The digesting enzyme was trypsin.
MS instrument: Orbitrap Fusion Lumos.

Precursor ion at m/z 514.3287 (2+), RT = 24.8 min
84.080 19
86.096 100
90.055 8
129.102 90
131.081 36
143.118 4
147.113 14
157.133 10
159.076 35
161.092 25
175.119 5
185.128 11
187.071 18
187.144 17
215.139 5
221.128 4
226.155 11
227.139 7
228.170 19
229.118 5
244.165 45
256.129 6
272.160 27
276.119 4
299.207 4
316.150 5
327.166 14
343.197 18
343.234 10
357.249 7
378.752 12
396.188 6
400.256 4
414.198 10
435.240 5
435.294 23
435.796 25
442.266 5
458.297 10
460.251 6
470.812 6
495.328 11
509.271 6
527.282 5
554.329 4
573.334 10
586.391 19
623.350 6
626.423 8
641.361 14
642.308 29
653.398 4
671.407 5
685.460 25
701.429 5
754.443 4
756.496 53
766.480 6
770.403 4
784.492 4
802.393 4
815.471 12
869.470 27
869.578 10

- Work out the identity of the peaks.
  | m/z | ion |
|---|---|
| 147.113 | y1 |
| 244.165 | y2 |
| 357.249 | y3 |
| 458.297 | y4 |
| 586.391 | y5 |
| 685.460 | y6 |
| 343.234 | y6(2+) |
| 756.496 | y7 |
| 378.752 | y7(2+) |
| 869.578 | y8 |
| 435.294 | y8(2+) |
| 470.812 | y9(2+) |
| 159.076 | b2 |
| 272.160 | b3 |
| 343.197 | b4 |
| 442.266 | b5 |
| 671.407 | b7 |
| 784.492 | b8 |
| 129.102 | y1-H2O |
| 226.155 | y2-H2O |
| 227.139 | y2-NH3 |
| 653.398 | b7-H2O |
| 766.480 | b8-H2O |
| 131.081 | a2 |
| 157.133 | int AI-CO |
| 185.128 | int AI |
| 228.170 | int VK |
| 299.207 | int AVK |
| 400.256 | int AVKT |
| 84.080 | Imm-K-NH3 |
| 86.096 | Imm-L/I |
| 435.796 | y8(2+) M+1 |

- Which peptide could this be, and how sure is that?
  SAIAVKTLPK, 0.99
Probably mixed in: TINKLGLDR (2+), giving y1 175.119, b2 215.139, y4 460.251, y5 573.334, y6 701.429, y7 815.471